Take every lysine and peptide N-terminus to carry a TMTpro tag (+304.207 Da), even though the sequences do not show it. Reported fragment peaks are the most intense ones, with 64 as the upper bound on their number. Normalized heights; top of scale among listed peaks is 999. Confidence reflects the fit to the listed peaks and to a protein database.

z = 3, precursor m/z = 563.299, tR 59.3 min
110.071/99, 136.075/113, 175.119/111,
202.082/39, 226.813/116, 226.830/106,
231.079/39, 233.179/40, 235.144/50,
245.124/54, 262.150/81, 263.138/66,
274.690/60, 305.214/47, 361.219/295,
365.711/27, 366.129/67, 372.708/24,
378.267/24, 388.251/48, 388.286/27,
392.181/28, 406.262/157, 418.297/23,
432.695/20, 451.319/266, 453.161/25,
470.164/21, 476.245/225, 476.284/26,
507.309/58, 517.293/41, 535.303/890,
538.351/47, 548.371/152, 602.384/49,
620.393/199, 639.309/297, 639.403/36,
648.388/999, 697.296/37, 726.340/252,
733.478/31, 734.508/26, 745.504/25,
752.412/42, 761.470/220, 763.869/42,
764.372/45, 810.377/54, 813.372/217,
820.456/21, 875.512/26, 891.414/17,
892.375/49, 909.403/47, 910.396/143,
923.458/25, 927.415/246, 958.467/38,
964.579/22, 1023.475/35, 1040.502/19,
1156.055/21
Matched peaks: {"175.12": "y1", "262.15": "y2", "361.22": "y3", "476.25": "y4", "639.31": "y5", "726.34": "y6", "813.37": "y7", "927.42": "y8", "1040.50": "y9", "406.26": "b1", "535.30": "b2", "648.39": "b3", "761.47": "b4", "875.51": "b5", "245.12": "y2-NH3", "909.40": "y8-H2O", "910.40": "y8-NH3", "1023.48": "y9-NH3", "517.29": "b2-H2O", "378.27": "a1", "507.31": "a2", "620.39": "a3", "733.48": "a4", "202.08": "int(NS)", "366.13": "int(SYD)", "453.16": "int(SSYD)", "136.08": "imm. Y", "305.21": "cleaved tag"}
Top candidate: TELLNSSYDVSR, 99%
Modified residues: only the fixed ones; Chemical formula: C66[13C]7H119N17[15N]2O26; Theoretical neutral mass: 1686.8749 Da; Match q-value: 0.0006; Termini: one end was not made by the enzyme

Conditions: The protease used was trypsin. The instrument was Orbitrap Fusion Lumos.